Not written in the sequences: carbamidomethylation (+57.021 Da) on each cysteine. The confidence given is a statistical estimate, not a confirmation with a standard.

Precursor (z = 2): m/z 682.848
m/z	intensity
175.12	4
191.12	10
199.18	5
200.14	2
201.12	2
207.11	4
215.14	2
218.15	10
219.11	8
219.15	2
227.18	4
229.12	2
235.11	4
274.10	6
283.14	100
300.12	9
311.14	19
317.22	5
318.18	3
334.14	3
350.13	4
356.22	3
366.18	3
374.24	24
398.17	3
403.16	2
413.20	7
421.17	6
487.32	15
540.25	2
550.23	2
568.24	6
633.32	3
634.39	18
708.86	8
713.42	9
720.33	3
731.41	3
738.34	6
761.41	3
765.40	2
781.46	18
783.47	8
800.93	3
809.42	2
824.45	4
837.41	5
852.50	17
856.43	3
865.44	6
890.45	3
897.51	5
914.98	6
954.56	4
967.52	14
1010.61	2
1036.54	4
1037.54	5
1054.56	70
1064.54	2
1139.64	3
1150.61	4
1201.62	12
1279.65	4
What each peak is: 218.15 y2; 317.22 y3; 374.24 y4; 487.32 y5; 634.39 y6; 781.46 y7; 852.50 y8; 967.52 y9; 1054.56 y10; 1201.62 y11; 311.14 b2; 398.17 b3; 200.14 y2-H2O; 201.12 y2-NH3; 1036.54 y10-H2O; 1037.54 y10-NH3; 283.14 a2; 191.12 AF-CO internal; 207.11 FS-CO internal; 219.11 AF internal; 235.11 FS internal; 274.10 SDA internal; 318.18 FLG internal; 334.14 DAF internal; 350.13 FSD internal; 366.18 AFF internal; 421.17 FSDA internal
Best match: YFSDAFFLGVAK, 99%
PTMs: none; Share of listed intensity explained: 72%; Bond coverage: 10 of 11; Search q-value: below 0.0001; Protein match: Adenylosuccinate synthetase (purA, O67321)

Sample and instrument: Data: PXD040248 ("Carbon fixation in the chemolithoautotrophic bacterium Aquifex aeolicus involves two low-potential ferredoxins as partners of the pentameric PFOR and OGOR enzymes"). The sample was obtained from Aquifex aeolicus. The proteins were cleaved with trypsin. Instrument = Q Exactive; fragmentation = HCD.